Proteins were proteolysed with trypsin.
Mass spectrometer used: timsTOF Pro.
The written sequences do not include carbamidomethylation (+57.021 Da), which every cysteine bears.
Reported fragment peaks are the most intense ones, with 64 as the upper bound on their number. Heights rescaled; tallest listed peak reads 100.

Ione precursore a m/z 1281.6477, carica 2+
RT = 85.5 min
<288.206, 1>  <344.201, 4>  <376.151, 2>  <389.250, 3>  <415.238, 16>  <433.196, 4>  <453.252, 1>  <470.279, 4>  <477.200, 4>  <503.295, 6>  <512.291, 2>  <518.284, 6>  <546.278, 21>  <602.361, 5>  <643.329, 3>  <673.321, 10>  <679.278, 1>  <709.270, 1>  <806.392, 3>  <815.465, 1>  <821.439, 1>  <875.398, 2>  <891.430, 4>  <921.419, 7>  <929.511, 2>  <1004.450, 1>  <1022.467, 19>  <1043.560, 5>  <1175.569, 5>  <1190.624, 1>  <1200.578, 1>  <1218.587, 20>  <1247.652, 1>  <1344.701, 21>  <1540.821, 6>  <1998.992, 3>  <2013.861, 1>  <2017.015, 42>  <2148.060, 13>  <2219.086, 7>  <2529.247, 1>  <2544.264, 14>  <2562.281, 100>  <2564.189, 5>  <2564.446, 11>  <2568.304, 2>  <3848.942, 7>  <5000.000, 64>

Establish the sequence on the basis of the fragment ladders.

The precursor is at m/z 1281.6477, its charge is 2+, and its neutral mass is 2561.281 Da.

The y-ion series, read from the C-terminus, with a start of 19.018 (water plus a proton):
y2 288.206: +269.188 = a gap (could be L/I + R, in either order)
y3 389.250: +101.044 = T
y4 503.295: +114.045 = N
y5 602.361: +99.066 = V
y7 815.465: +213.104 = a gap (could be G + R, or N + V, in either order)
y8 929.511: +114.046 = N
y9 1043.560: +114.049 = N
y10 1190.624: +147.064 = F
y11 1247.652: +57.028 = G
y12 1344.701: +97.049 = P
y14 1540.821: +196.120 = a gap (could be P + V, in either order)
y(n) 2017.015: +476.194 = residues not identified by this step
y(n) 2148.060: +131.045 = M
y(n) 2219.086: +71.026 = A
Remainder from the last y ion to MH+: 343.20 = residues not identified by this step

Reading the b ions from the N-terminus, with a proton (1.007) as the start:
b(n) 344.201: +343.194 = residues not identified by this step
b(n) 415.238: +71.037 = A
b(n) 546.278: +131.040 = M
b(n) 643.329: +97.051 = P
b(n) 806.392: +163.063 = Y
b(n) 921.419: +115.027 = D
b(n) 1022.467: +101.048 = T
b(n) 1218.587: +196.120 = a gap (could be P + V, in either order)

Combined: [343.194 Da]AMPYDT[196.120 Da]PGFNN[213.104 Da]VNT[269.188 Da]. These steps give only the mass of each gap.

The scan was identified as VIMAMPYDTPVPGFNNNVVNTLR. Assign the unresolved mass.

- VIM: calculated 343.193, observed 343.194
- PV: calculated 196.121, observed 196.120
- NV: calculated 213.111, observed 213.104
- LR: calculated 269.185, observed 269.188
Peptide mass: 2561.277 Da (calculated).

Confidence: almost certain
Peak assignments: 288.206 [y2+ +LR], 389.250 [y3+ +T], 503.295 [y4+ +N], 602.361 [y5+ +V], 815.465 [y7+ +NV], 929.511 [y8+ +N], 1043.560 [y9+ +N], 1190.624 [y10+ +F], 1247.652 [y11+ +G], 1344.701 [y12+ +P], 1540.821 [y14+ +PV], 821.439 [y15++ +T], 2017.015 [y18+ +PYD], 2148.060 [y19+ +M], 2219.086 [y20+ +A], 1175.569 [y21++ +M], 344.201 [b3+ +VIM], 415.238 [b4+ +A], 546.278 [b5+ +M], 643.329 [b6+ +P], 806.392 [b7+ +Y], 921.419 [b8+ +D], 1022.467 [b9+ +T], 1218.587 [b11+ +PV], 1998.992 [y18-H2O+], 1004.450 [b9-H2O+], 1200.578 [b11-H2O+], 518.284 [a5+], 2562.281 [precursor+], 376.151 [internal-PYD], 477.200 [internal-PYDT], 673.321 [internal-PYDTPV]